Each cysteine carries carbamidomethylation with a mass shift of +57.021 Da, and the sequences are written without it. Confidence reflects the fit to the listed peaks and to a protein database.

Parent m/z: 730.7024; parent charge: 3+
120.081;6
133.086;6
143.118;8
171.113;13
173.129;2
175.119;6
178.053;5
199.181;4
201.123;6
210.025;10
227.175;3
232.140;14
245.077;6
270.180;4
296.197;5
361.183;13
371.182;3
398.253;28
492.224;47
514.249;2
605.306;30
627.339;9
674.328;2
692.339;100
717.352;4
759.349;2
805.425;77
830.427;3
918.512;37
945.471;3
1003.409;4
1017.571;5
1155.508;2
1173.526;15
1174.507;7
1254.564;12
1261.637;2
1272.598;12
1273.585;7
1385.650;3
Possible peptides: {"GLVDEINTSDEVILSLMEGR": "99%"}
Modified residues: none
Calculated monoisotopic mass: 2189.0886 Da
Mass error: -1.5 ppm
Cleavages seen: 14 of 19
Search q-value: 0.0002
Protein: Probable protease SohB (sohB, P0AG14)
Location: 289-308
Measured neutral mass: 2189.085 Da
Interpreted peaks:
120.081;6 n/a
133.086;6 n/a
143.118;8 a2
171.113;13 b2
173.129;2 internal LS-CO
175.119;6 y1
178.053;5 n/a
199.181;4 internal IL-CO
201.123;6 internal LS
210.025;10 n/a
227.175;3 internal IL
232.140;14 y2
245.077;6 internal DE
270.180;4 b3
296.197;5 n/a
361.183;13 y3
371.182;3 n/a
398.253;28 n/a
492.224;47 y4
514.249;2 b5
605.306;30 y5
627.339;9 b6
674.328;2 y6-H2O
692.339;100 y6
717.352;4 n/a
759.349;2 n/a
805.425;77 y7
830.427;3 y15-NH3^2
918.512;37 y8
945.471;3 n/a
1003.409;4 n/a
1017.571;5 y9
1155.508;2 b11-H2O
1173.526;15 b11
1174.507;7 n/a
1254.564;12 n/a
1261.637;2 y11
1272.598;12 b12
1273.585;7 n/a
1385.650;3 n/a

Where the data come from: The sample derives from Escherichia coli. The sample: strain: chi1488 (minicell-producing); material: minicells (cell poles); extract: anti-GFP pull-down of MS2-GFP-bound RNA, on-bead tryptic digest. Enzymatic digestion was performed using trypsin. Data were collected on Q Exactive Plus. Charge deconvolution was applied to those fragments whose charge was readable.